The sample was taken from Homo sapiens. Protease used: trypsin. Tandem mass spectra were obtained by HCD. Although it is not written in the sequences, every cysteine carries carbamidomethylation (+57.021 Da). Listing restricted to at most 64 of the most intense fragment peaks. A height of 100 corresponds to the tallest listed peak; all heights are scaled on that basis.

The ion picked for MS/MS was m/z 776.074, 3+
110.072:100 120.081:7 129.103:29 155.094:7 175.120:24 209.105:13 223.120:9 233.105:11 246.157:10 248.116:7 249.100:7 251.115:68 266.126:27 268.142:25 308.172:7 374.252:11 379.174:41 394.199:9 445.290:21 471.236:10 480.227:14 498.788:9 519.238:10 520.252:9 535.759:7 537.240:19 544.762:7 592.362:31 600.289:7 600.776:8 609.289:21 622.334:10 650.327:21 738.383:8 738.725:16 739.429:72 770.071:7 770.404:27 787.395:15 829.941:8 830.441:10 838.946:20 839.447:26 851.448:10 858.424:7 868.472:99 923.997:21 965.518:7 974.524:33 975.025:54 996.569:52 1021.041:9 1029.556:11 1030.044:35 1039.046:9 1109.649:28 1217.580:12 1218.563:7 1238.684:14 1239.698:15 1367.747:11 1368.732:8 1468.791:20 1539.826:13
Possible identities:
* [Acetyl]-AHQTGIHATEELKEFFAKAR (almost certain)
PTMs: acetylation on the N-terminus; Calculated mass: 2325.1866 Da; Share of listed intensity explained: 86%; Bond coverage: 18 of 19; Species: Homo sapiens; Neutral mass: 2325.200 Da
Peak labels: imm. H (110.072) | imm. F (120.081) | y(1) (175.120) | int. HA (209.105) | a(2) (223.120) | b(2)-H2O (233.105) | y(2) (246.157) | b(2) (251.115) | int. HQ (266.126) | int. GIH (308.172) | y(3) (374.252) | b(3) (379.174) | b(7)^2 (394.199) | y(4) (445.290) | b(9)-H2O^2 (471.236) | b(4) (480.227) | y(8)^2 (498.788) | b(5)-H2O (519.238) | b(10)-H2O^2 (535.759) | b(5) (537.240) | b(10)^2 (544.762) | y(5) (592.362) | b(11)-NH3^2 (600.776) | b(11)^2 (609.289) | a(6) (622.334) | b(6) (650.327) | y(6) (739.429) | precursor-H2O^3 (770.071) | b(7) (787.395) | y(14)-H2O^2 (829.941) | y(14)-NH3^2 (830.441) | y(14)^2 (838.946) | y(14)^2 iso1 (839.447) | y(7)-NH3 (851.448) | b(8) (858.424) | y(7) (868.472) | y(16)^2 (923.997) | y(17)-H2O^2 (965.518) | y(17)^2 (974.524) | y(17)^2 iso1 (975.025) | y(8) (996.569) | y(18)-H2O^2 (1029.556) | y(18)-NH3^2 (1030.044) | y(9) (1109.649) | y(10) (1238.684) | y(10) iso1 (1239.698) | y(11) (1367.747) | y(12) (1468.791) | y(13) (1539.826)